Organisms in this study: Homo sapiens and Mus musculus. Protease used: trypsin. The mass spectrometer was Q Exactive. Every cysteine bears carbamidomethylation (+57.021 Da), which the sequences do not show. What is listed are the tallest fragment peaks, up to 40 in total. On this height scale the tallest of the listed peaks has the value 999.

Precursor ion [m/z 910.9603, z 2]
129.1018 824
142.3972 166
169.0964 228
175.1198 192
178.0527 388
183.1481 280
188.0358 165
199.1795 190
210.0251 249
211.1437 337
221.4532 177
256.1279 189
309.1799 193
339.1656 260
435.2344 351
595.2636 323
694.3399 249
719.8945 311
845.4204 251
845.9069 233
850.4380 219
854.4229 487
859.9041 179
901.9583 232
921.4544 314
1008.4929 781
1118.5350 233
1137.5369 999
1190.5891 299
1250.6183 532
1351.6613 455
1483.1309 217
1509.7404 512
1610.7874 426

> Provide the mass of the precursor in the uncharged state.
It comes to 1819.906 Da, via (m/z − 1.00728) × 2.

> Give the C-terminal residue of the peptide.
Arginine, R.

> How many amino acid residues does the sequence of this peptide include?
Its length is 17 residues.

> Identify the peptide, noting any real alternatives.
- LPTGTTLESAGVVCPYR (prob. 0.99)

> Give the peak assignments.
y1	175.12
a2	183.15
b2	211.14
internal-PTG	256.13
y3	435.23
y4	595.26
y5	694.34
y16-H2O²⁺	845.42
y16-NH3²⁺	845.91
y16²⁺	854.42
prec-H2O²⁺	901.96
y8	921.45
y9	1008.49
y10	1137.54
y11	1250.62
y12	1351.66
y14	1509.74
y15	1610.79

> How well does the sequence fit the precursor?
The error is -4.3 ppm, given a calculated m/z of 910.9642.

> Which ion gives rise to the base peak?
The ion y10 accounts for m/z 1137.5369: the last 10 residues (ESAGVVCPYR), charge 1+.